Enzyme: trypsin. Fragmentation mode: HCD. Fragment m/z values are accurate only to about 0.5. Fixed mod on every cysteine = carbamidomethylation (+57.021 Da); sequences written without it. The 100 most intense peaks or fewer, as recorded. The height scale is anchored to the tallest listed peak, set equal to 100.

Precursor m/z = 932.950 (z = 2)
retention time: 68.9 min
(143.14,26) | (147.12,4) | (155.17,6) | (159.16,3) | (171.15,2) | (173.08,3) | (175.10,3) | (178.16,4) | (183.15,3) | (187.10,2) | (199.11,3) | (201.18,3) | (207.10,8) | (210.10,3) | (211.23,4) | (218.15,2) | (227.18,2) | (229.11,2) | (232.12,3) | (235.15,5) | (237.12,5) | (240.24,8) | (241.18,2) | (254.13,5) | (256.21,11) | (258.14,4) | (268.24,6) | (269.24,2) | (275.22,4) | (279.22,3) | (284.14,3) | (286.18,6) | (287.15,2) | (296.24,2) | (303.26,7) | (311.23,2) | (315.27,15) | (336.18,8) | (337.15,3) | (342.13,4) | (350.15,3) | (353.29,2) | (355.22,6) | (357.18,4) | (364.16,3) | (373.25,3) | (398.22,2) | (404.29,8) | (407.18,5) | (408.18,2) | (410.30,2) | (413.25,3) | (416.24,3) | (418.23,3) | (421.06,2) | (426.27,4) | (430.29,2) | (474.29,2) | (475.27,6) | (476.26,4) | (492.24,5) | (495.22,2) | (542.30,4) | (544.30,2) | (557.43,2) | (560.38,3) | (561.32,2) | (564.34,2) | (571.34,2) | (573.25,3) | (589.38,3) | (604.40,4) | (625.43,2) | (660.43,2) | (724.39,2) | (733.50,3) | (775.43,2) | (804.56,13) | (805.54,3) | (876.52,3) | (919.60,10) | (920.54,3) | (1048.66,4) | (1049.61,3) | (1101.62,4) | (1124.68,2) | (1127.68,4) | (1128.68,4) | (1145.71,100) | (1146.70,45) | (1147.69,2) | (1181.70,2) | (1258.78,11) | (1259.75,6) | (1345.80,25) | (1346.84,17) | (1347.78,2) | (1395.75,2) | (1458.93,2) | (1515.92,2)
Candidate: AYDGLSLPEDAETVTAGR [99%]
Calculated monoisotopic mass: 1863.8850 Da; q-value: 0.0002; Neutral mass: 1863.885 Da
Peaks accounted for: 303.26 = y3 | 404.29 = y4 | 604.40 = y6 | 733.50 = y7 | 804.56 = y8 | 919.60 = y9 | 1048.66 = y10 | 1145.71 = y11 | 1258.78 = y12 | 1345.80 = y13 | 1458.93 = y14 | 1515.92 = y15 | 235.15 = b2 | 407.18 = b4 | 1127.68 = y11-18 | 589.38 = b6-18 | 408.18 = b4 13C | 805.54 = y8 13C | 920.54 = y9 13C | 1049.61 = y10 13C | 1146.70 = y11 13C | 1259.75 = y12 13C | 1346.84 = y13 13C